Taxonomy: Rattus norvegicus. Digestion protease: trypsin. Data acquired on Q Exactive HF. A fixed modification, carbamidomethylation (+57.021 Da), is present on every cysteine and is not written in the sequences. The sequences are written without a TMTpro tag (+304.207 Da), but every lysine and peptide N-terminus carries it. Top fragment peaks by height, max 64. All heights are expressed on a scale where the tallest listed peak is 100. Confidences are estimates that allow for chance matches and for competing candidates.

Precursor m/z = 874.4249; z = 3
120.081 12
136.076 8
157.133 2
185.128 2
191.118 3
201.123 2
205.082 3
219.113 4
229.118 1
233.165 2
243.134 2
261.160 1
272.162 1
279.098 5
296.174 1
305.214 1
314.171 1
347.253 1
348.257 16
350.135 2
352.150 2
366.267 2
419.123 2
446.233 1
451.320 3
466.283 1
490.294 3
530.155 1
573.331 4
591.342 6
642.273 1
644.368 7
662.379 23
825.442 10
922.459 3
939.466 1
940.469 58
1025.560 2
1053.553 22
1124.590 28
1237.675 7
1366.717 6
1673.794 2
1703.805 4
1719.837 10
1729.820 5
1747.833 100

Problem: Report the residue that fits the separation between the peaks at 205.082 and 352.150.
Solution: The peaks are 147.068 apart, matching phenylalanine (F) with residue mass 147.068.

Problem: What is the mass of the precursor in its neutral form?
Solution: That works out to 2620.253 Da: (m/z − 1.00728) × 3.

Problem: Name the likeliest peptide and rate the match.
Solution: GQTAYDIALEMGDDLTSALFAD
Estimated probability: 99%
Alternative assignments: none close

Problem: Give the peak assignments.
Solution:
* 120.081 = imm(F)
* 136.076 = imm(Y)
* 157.133 = int IA-CO
* 185.128 = int IA
* 191.118 = int FA-CO
* 201.123 = int DI-CO
* 205.082 = y2+
* 219.113 = int FA
* 229.118 = int DI
* 233.165 = int LF-CO
* 243.134 = int LE
* 261.160 = int LF
* 272.162 = int SAL
* 279.098 = int YD
* 305.214 = tag ion
* 314.171 = int ALE
* 350.135 = int AYD
* 352.150 = y3+
* 419.123 = int MGDD
* 490.294 = b2+
* 573.331 = b3-H2O+
* 591.342 = b3+
* 644.368 = b4-H2O+
* 662.379 = b4+
* 825.442 = b5+
* 922.459 = b6-H2O+
* 940.469 = b6+
* 1025.560 = a7+
* 1053.553 = b7+
* 1124.590 = b8+
* 1237.675 = b9+
* 1366.717 = b10+

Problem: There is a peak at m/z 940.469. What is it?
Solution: You are looking at b6+ at m/z 940.469, which corresponds to the first 6 residues (GQTAYD), charge 1+.

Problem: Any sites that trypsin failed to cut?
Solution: No.

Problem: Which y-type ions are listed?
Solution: y2 and y3.